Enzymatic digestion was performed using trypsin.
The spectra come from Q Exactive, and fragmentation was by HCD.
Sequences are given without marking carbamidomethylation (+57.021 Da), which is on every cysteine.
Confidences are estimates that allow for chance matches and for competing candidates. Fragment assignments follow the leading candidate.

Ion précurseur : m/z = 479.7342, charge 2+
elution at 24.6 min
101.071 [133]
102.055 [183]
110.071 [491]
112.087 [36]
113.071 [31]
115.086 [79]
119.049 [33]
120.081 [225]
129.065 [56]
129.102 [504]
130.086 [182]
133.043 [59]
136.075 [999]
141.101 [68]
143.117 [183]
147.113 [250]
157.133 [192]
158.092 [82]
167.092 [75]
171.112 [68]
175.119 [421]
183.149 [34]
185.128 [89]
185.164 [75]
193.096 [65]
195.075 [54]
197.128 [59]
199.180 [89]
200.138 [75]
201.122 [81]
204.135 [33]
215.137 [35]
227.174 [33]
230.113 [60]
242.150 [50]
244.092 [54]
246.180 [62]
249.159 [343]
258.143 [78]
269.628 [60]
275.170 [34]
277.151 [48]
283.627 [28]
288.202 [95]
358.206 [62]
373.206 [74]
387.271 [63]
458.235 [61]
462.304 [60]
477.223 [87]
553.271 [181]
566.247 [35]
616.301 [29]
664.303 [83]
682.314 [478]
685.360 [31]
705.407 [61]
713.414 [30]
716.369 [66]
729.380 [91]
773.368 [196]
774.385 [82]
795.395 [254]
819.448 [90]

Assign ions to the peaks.
102.055 immonium E | 112.087 immonium R-17 | 136.075 immonium Y | 158.092 y1-17 | 175.119 y1 | 249.159 a2 | 277.151 b2 | 553.271 y4 | 664.303 y5-18 | 682.314 y5 | 795.395 y6

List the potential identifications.
YLENTYR, probability 95%

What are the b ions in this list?
b2.